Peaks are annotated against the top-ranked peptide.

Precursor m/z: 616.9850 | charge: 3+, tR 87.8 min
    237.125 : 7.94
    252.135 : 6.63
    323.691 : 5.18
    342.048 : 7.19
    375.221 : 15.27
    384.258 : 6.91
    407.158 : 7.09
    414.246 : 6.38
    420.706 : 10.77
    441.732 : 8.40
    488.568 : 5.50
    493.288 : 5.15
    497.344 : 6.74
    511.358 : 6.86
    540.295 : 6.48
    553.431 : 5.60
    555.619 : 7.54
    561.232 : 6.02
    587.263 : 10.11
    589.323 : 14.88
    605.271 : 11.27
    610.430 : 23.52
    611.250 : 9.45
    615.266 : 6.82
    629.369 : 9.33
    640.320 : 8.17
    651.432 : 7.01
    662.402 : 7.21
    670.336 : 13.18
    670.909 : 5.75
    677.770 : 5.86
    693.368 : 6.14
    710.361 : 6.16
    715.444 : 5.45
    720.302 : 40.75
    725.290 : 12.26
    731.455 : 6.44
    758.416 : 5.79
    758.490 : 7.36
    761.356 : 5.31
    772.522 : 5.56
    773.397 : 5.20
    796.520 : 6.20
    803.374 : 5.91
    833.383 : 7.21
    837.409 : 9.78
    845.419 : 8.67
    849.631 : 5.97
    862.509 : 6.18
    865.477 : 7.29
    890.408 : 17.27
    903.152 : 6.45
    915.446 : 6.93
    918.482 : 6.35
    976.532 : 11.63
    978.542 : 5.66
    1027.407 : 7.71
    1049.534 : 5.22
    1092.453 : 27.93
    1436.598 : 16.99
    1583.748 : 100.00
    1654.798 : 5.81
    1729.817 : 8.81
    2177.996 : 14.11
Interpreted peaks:
m/z 375.22: y3
m/z 605.27: y5
m/z 720.30: y6
m/z 833.38: y7
m/z 890.41: y8
m/z 1092.45: y10
m/z 384.26: b4
m/z 497.34: b5
m/z 610.43: b6
m/z 587.26: y5-H2O
m/z 414.25: b8-NH3++
Best candidate: GKVVLLFSDGLDDDVEK
Confidence in the match: 0.99
Formula: C82H133N19O29 | Calculated mass: 1847.9517 Da | Error: -10.0 ppm | Cleavages seen: 9 of 16 | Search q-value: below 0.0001 | Source protein: Collagen alpha-6(VI) chain (COL6A6, A6NMZ7) | Position in protein: 1296-1312 | Species: Homo sapiens | Residues whose order the peaks leave open: G1-V4, S8-D9, V15-K17

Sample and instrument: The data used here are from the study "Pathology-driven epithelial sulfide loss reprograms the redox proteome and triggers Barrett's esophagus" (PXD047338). The biological source of the sample is Homo sapiens. Peptides were generated by digestion with trypsin. Measured on timsTOF Pro 2.